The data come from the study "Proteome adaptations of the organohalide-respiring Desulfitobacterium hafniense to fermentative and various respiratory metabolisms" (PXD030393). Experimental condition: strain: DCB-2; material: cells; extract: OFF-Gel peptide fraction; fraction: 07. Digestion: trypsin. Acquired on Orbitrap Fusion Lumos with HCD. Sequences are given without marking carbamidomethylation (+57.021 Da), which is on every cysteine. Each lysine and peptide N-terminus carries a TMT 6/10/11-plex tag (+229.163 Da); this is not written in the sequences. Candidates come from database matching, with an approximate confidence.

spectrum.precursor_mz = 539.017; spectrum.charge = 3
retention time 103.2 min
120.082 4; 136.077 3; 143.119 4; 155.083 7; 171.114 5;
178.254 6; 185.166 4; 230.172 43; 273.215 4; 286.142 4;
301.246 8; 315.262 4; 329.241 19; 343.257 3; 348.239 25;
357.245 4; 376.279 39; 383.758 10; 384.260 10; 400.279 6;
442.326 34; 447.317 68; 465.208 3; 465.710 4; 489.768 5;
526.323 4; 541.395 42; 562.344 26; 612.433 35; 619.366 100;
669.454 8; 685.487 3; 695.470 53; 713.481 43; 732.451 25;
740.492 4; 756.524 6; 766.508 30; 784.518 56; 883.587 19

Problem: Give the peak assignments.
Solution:
  376.279 y1 +K
  447.317 y2 +A
  562.344 y3 +D
  619.366 y4 +G
  732.451 y5 +L
  329.241 b1 +V
  442.326 b2 +L
  541.395 b3 +V
  612.433 b4 +A
  713.481 b5 +T
  784.518 b6 +A
  883.587 b7 +V
  695.470 b5-H2O
  766.508 b6-H2O
  301.246 a1
  685.487 a5
  756.524 a6
  143.119 int VA-CO
  171.114 int VA
  286.142 int LGD
  230.172 whole tag

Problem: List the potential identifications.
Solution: {"VLVATAVLGDAK": "confident"}

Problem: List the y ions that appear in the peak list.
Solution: y1, y2, y3, y4 and y5.

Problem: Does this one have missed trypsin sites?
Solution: Count: 0.

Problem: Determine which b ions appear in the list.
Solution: b1, b2, b3, b4, b5, b6 and b7.

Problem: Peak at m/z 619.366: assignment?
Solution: Peak at m/z 619.366, assigned y4: the last 4 residues (GDAK), charge 1+.